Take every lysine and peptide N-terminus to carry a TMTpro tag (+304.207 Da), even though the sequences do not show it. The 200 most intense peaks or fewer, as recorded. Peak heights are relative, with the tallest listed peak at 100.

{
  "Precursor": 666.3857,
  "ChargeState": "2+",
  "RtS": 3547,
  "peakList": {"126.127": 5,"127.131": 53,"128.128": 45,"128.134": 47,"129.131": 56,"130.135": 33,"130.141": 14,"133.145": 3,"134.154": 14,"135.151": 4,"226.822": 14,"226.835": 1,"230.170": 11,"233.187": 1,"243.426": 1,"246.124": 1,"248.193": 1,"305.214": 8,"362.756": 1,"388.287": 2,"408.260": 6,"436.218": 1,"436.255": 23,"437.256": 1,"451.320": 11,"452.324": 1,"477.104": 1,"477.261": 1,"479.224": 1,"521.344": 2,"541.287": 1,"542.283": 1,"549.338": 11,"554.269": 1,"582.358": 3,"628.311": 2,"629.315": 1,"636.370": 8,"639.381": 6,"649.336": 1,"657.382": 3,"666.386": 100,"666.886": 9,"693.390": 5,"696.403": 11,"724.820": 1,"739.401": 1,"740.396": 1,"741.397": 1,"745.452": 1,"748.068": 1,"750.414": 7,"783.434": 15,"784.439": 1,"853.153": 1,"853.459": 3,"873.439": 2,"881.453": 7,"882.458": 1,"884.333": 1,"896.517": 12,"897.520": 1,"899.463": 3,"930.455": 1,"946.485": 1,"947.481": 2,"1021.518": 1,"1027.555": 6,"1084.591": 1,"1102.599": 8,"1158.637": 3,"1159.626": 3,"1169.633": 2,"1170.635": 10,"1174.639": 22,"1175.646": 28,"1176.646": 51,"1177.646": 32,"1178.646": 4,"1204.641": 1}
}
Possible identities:
1) MLSGGMK, probability 0.99
Modified residues: only the fixed ones; Chemical formula: C45[13C]14H104N10[15N]4O15S2; Monoisotopic mass: 1330.7598 Da; Share of listed intensity explained: 70%; Backbone bonds with an ion: 6 of 6; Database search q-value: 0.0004; Order not fixed by the main ion series: none
Fragment matches: 126.13: tag reporter | 127.13: tag reporter | 128.13: tag reporter | 128.13: tag reporter | 129.13: tag reporter | 130.14: tag reporter | 130.14: tag reporter | 133.15: tag reporter | 134.15: tag reporter | 135.15: tag reporter | 305.21: whole tag | 408.26: a1 | 436.26: b1 | 437.26: b1 isotope | 451.32: y1 | 452.32: y1 isotope | 521.34: a2 | 549.34: b2 | 582.36: y2 | 636.37: b3 | 639.38: y3 | 657.38: precursor-H2O++ | 666.39: precursor++ | 666.89: precursor++ isotope | 693.39: b4 | 696.40: y4 | 750.41: b5 | 783.43: y5 | 784.44: y5 isotope | 853.46: a6 | 881.45: b6 | 882.46: b6 isotope | 896.52: y6 | 897.52: y6 isotope

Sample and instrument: Cleaved with trypsin. Analysis was carried out on Orbitrap Fusion Lumos.